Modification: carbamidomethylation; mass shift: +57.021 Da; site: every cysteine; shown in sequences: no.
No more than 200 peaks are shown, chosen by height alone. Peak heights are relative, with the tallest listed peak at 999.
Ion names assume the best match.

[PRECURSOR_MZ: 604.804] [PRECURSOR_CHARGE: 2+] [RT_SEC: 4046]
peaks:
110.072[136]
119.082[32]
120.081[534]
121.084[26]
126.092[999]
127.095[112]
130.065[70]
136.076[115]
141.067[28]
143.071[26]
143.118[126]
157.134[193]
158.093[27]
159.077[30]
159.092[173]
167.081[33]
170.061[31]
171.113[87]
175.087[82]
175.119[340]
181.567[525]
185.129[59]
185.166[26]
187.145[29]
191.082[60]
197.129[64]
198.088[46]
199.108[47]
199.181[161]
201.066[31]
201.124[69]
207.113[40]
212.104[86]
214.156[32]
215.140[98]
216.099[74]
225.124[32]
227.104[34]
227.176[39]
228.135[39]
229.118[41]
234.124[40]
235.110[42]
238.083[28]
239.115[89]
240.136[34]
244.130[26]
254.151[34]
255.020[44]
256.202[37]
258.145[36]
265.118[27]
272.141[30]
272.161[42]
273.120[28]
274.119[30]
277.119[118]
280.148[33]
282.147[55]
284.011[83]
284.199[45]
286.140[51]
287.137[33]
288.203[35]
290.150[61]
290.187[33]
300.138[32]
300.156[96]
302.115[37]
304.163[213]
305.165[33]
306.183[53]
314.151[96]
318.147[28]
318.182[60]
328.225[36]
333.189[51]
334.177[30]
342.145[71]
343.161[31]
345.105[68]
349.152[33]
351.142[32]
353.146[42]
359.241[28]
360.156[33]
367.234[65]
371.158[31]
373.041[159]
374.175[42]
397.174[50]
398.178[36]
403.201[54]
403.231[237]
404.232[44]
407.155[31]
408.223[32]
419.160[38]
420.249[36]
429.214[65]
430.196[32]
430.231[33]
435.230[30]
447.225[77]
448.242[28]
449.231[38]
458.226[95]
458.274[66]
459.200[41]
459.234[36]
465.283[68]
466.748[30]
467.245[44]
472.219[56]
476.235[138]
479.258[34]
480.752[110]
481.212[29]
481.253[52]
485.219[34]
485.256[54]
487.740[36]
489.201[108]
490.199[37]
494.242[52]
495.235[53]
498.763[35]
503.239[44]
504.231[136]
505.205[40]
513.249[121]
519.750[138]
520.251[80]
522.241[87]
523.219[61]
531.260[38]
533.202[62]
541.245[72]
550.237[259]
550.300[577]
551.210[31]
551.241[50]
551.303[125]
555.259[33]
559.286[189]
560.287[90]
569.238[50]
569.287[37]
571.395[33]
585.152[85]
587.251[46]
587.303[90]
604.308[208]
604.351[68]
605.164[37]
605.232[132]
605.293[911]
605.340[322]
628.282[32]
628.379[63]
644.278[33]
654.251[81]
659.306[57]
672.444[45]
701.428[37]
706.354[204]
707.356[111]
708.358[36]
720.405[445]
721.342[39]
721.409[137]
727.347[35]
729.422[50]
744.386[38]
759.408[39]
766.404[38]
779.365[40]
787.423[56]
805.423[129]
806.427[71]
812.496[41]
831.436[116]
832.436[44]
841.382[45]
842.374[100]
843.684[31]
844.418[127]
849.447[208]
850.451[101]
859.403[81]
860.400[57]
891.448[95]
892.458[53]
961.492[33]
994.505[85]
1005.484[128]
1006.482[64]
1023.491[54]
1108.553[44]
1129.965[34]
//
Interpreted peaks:
175.119	y1
304.163	y2
403.231	y3
550.300	y4
720.405	y5
849.447	y6
498.763	y7(2+)
360.156	b3
489.201	b4
659.306	b5
158.093	y1-NH3
287.137	y2-NH3
831.436	y6-H2O
342.145	b3-H2O
429.214	FEK(+42.01)-H2O internal
447.225	FEK(+42.01) internal
120.081	imm. F
126.092	imm. K(ac)-NH3
143.118	imm. K(ac)
121.084	imm. F 13C
127.095	imm. K(ac)-NH3 13C
305.165	y2 13C
404.232	y3 13C
551.303	y4 13C
721.409	y5 13C
832.436	y6-H2O 13C
850.451	y6 13C
Peptide: (-17.03)-QTFEK(+42.01)FVER (99%)
Elemental formula: C56H81N13O17
Share of listed intensity explained: 29%
Bonds covered: 7 of 8
Source protein: Myosin-3 (MYO3, P36006)
Residues: 646-654
Organism: Saccharomyces cerevisiae
Precursor neutral mass: 1207.593 Da
Order taken from the database: Q1-T2

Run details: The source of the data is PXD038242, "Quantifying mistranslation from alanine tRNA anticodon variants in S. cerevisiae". The sample was taken from Saccharomyces cerevisiae. Sample details: material: cells; medium: medium lacking leucine and uracil. The peptides result from digestion with trypsin. Peptides were fragmented with HCD and the spectra were recorded on Orbitrap Eclipse.